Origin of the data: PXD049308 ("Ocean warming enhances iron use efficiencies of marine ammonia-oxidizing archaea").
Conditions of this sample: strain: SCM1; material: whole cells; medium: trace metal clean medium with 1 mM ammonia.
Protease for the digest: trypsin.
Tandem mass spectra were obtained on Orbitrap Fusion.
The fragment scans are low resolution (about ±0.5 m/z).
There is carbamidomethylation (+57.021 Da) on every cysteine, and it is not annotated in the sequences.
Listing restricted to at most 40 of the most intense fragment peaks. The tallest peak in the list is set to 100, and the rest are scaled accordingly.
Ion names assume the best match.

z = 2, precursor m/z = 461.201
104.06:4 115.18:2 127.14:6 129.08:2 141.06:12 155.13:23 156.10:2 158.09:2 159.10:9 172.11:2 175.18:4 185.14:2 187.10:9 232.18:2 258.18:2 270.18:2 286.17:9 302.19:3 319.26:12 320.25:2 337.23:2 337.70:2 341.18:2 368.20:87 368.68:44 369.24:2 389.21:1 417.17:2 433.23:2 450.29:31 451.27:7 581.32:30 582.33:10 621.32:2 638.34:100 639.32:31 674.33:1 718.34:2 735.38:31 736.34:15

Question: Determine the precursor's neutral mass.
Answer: A neutral mass of 920.387 Da follows from (m/z − 1.00728) × 2.

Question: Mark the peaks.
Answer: 175.18 = y1, 232.18 = y2, 319.26 = y3, 450.29 = y4, 581.32 = y5, 638.34 = y6, 735.38 = y7, 368.20 = y7^2, 187.10 = b2, 341.18 = b4, 302.19 = y3-NH3, 159.10 = a2, 104.06 = imm M, 451.27 = y4 M+1, 582.33 = y5 M+1, 639.32 = y6 M+1, 736.34 = y7 M+1

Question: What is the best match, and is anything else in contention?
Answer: ADPGMMSGR [99%]

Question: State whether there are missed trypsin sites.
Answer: There are none.

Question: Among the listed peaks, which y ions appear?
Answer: y1, y2, y3, y4, y5, y6 and y7.